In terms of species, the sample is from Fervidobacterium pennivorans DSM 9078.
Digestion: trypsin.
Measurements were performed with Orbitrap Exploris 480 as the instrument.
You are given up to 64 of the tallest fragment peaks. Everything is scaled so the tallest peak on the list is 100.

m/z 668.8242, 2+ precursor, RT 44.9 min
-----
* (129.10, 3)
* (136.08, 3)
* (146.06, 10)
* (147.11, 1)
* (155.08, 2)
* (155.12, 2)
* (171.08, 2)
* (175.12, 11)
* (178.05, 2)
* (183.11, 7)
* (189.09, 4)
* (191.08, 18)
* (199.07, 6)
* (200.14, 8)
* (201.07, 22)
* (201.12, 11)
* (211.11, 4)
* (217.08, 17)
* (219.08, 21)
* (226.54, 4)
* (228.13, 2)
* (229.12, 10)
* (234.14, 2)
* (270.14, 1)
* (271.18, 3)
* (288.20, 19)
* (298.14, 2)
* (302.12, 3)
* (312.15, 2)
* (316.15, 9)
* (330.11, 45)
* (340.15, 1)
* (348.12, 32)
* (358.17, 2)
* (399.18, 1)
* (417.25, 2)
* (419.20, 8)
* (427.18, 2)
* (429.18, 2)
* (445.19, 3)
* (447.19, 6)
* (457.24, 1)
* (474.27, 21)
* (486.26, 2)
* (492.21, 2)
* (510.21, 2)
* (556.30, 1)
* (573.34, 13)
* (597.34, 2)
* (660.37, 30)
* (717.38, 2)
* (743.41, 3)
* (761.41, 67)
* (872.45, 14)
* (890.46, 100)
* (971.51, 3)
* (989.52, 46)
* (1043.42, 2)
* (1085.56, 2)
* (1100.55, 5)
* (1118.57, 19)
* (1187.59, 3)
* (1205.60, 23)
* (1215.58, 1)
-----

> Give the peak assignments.
171.08 int. TS-H2O, 175.12 y1+, 189.09 int. TS, 191.08 a2+, 199.07 int. SE-H2O, 201.07 b2-H2O+, 201.12 int. EV-CO, 211.11 int. EV-H2O, 217.08 int. SE, 219.08 b2+, 229.12 int. EV, 271.18 y2-NH3+, 288.20 y2+, 298.14 int. SEV-H2O, 316.15 int. SEV, 330.11 b3-H2O+, 348.12 b3+, 419.20 a4+, 429.18 b4-H2O+, 445.19 int. SEVE, 447.19 b4+, 457.24 y4-NH3+, 474.27 y4+, 486.26 y9-H2O++, 573.34 y5+, 660.37 y6+, 743.41 y7-H2O+, 761.41 y7+, 872.45 y8-H2O+, 890.46 y8+, 971.51 y9-H2O+, 989.52 y9+, 1100.55 y10-H2O+, 1118.57 y10+, 1187.59 y11-H2O+, 1205.60 y11+

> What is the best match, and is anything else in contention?
MSEVETSVGEIR, probability 99%

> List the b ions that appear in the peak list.
b2, b3 and b4.